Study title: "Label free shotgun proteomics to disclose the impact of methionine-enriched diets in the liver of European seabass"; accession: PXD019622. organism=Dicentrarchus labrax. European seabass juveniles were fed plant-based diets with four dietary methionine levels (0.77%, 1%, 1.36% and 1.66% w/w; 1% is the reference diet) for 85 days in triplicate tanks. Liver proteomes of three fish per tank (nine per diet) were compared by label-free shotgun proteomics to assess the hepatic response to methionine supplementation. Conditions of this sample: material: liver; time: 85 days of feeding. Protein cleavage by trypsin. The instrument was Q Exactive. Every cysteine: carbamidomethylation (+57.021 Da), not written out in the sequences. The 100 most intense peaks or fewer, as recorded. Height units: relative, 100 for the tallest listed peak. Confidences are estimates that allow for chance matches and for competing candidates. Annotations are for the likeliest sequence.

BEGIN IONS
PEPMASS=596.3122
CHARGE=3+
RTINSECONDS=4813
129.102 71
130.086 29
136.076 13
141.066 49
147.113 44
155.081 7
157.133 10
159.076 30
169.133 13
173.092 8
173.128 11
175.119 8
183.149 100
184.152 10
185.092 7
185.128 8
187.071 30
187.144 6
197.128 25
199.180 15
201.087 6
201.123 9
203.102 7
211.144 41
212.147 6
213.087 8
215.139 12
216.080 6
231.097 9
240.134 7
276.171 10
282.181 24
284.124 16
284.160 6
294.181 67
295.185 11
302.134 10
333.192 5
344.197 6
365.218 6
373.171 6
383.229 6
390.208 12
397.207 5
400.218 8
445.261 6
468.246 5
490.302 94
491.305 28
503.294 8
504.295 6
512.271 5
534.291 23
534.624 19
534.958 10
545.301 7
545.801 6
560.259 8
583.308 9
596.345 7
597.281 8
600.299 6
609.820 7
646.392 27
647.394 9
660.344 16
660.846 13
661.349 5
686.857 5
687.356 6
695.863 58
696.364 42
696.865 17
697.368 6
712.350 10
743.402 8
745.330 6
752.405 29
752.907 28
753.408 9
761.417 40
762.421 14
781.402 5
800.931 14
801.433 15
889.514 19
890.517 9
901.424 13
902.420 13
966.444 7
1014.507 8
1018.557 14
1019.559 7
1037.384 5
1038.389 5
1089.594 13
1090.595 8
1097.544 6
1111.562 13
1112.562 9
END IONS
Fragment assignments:
- y1, 147.113
- y2, 294.181
- y3++, 197.128
- y4, 490.302
- y6, 646.392
- y7, 761.417
- y8, 889.514
- y8++, 445.261
- y9, 1018.557
- y10, 1089.594
- y10++, 545.301
- y11++, 609.820
- y12++, 660.344
- y13++, 695.863
- y14++, 752.405
- y15++, 800.931
- y15+++, 534.291
- b2, 187.071
- b3, 284.124
- b4, 397.207
- b5, 468.246
- y1-H2O, 129.102
- y1-NH3, 130.086
- y2-H2O, 276.171
- y7-H2O, 743.402
- y13-H2O++, 686.857
- y13-NH3++, 687.356
- a2, 159.076
- int AT-H2O, 155.081
- int LA-CO, 157.133
- int AT, 173.092
- int PL-CO, 183.149
- int DP-CO, 185.092
- int LA, 185.128
- int EA, 201.087
- int TE-CO, 203.102
- int PL, 211.144
- int DP, 213.087
- int TE, 231.097
- int PLA, 282.181
- int ATE, 302.134
- int PVF, 344.197
- int EKD, 373.171
- int PLAT, 383.229
- int KDGV, 400.218
- int PLATE, 512.271
- int PLATEA, 583.308
- int PL-CO 13C, 184.152
- int PL 13C, 212.147
- y2 13C, 295.185
- y4 13C, 491.305
- y15+++ 13C, 534.624
- y15+++ 13C2, 534.958
- y10++ 13C, 545.801
- y6 13C, 647.394
- y12++ 13C, 660.846
- y12++ 13C2, 661.349
- y13++ 13C, 696.364
- y13++ 13C2, 696.865
- y13++ 13C3, 697.368
- y14++ 13C, 752.907
- y14++ 13C2, 753.408
- y7 13C, 762.421
- y15++ 13C, 801.433
- y8 13C, 890.517
- y9 13C, 1019.559
- y10 13C, 1090.595
Interpretation: ADPLATEAEKDGVPVFK
Match probability: 0.99
Matched intensity: 80%; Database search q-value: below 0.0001; Protein match: formyltetrahydrofolate dehydrogenase (aldh1l1, A0A8C4HCS5); Residues: 82-98; Taxon: Dicentrarchus labrax; Measured neutral mass: 1785.915 Da